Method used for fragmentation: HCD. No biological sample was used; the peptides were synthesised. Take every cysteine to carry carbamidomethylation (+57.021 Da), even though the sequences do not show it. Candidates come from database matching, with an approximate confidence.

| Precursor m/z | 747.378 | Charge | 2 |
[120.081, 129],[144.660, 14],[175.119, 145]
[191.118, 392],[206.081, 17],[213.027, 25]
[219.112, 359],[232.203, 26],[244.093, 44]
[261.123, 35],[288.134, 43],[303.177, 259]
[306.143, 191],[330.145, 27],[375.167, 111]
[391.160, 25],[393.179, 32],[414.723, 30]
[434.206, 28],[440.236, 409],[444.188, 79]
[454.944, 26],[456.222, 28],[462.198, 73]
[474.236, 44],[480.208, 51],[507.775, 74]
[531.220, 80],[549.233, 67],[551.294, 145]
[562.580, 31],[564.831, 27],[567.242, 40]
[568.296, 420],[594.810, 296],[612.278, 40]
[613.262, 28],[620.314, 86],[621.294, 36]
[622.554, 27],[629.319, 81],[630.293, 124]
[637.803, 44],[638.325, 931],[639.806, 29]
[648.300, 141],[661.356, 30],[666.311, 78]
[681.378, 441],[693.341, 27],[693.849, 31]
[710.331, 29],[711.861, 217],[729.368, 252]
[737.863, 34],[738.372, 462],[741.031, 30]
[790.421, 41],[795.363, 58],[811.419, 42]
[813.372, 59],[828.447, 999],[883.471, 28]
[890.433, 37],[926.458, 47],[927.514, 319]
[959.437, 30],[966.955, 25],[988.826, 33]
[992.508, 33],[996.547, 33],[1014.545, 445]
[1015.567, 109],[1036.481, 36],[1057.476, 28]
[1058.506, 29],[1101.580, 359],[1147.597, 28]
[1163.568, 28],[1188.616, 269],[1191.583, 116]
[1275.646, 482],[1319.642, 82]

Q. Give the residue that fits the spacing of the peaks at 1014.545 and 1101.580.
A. The match is serine (S): gap 87.035, residue mass 87.032.

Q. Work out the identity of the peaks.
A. 120.081 is Imm-F; 175.119 is y1; 191.118 is a2; 219.112 is b2; 288.134 is b3-H2O; 303.177 is y2; 306.143 is b3; 375.167 is b4-H2O; 393.179 is b4; 414.723 is y6^2; 440.236 is y3; 462.198 is b5-H2O; 480.208 is b5; 507.775 is y8^2; 549.233 is b6-H2O; 551.294 is y9^2; 567.242 is b6; 568.296 is y4; 594.810 is y10^2; 629.319 is y11-H2O^2; 638.325 is y11^2; 648.300 is b7-H2O; 666.311 is b7; 681.378 is y5; 711.861 is y12^2; 738.372 is precursor-H2O^2; 795.363 is b8-H2O; 811.419 is y6-NH3; 813.372 is b8; 828.447 is y6; 926.458 is b9; 927.514 is y7; 996.547 is y8-H2O; 1014.545 is y8; 1101.580 is y9; 1188.616 is y10; 1191.583 is b11; 1275.646 is y11; 1319.642 is b12

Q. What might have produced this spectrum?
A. {"AFSSSSVFLQHQR": "near certain, 99%"}

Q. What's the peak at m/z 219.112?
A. It is b2 at m/z 219.112: the first 2 residues (AF), charge 1+.

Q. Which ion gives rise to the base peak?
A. That peak, m/z 828.447, is y6: the last 6 residues (FLQHQR), charge 1+.

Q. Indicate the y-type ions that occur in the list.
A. y1, y2, y3, y4, y5, y6, y7, y8, y9, y10, y11 and y12.

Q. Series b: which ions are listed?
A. b2, b3, b4, b5, b6, b7, b8, b9, b11 and b12.